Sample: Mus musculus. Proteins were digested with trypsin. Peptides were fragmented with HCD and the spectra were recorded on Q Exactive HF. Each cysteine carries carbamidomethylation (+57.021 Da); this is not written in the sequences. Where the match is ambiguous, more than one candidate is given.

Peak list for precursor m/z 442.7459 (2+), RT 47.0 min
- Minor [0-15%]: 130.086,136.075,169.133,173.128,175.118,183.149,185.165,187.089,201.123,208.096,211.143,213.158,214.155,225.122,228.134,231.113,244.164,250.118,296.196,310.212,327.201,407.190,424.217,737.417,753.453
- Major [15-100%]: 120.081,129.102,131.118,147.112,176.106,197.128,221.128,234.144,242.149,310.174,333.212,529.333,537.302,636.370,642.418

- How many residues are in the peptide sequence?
  7 residues long.

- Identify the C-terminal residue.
  Residue: lysine (K).

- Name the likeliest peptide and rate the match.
  FTVLNYK (high, 99%)

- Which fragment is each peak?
  120.081 -> imm F, 129.102 -> y1-H2O, 130.086 -> y1-NH3, 136.075 -> imm Y, 147.112 -> y1, 173.128 -> int. TV-CO, 185.165 -> int. VL-CO, 201.123 -> int. TV, 213.158 -> int. VL, 221.128 -> a2, 228.134 -> int. LN, 231.113 -> b2-H2O, 310.174 -> y2, 327.201 -> int. VLN, 407.190 -> y3-NH3, 424.217 -> y3, 537.302 -> y4, 636.370 -> y5, 737.417 -> y6

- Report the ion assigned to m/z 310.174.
  The peak at m/z 310.174 is y2: the last 2 residues (YK), charge 1+.